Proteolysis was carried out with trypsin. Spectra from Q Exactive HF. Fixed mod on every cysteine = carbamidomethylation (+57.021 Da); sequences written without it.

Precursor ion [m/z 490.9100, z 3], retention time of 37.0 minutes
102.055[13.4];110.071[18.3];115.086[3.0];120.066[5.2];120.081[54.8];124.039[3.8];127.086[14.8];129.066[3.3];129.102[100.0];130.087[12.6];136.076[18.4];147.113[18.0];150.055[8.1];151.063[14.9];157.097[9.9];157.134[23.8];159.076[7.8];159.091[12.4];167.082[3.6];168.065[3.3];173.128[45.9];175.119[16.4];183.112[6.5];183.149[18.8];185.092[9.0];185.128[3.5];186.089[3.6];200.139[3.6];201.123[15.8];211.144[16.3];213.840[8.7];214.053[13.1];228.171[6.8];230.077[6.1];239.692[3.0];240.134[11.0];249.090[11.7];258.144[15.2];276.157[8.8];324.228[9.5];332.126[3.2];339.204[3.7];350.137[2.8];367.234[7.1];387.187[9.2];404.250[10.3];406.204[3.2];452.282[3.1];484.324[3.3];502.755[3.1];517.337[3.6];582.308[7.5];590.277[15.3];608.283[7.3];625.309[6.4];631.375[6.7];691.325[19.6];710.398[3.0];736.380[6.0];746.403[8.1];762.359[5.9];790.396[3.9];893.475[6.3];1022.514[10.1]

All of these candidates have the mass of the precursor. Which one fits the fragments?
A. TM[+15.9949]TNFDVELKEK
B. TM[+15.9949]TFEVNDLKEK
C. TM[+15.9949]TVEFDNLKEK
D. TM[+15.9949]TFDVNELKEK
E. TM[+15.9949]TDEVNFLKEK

C

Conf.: high
Ions assigned:
| m/z | ion |
|---|---|
| 147.11 | y1+ |
| 276.16 | y2+ |
| 404.25 | y3+ |
| 517.34 | y4+ |
| 631.38 | y5+ |
| 746.40 | y6+ |
| 893.48 | y7+ |
| 1022.51 | y8+ |
| 249.09 | b2+ |
| 350.14 | b3+ |
| 129.10 | y1-H2O+ |
| 130.09 | y1-NH3+ |
| 258.14 | y2-H2O+ |
| 502.76 | y8-H2O++ |
| 185.09 | b2-CH4SO+ |
| 332.13 | b3-H2O+ |
| 102.06 | E immonium |
| 120.08 | F immonium |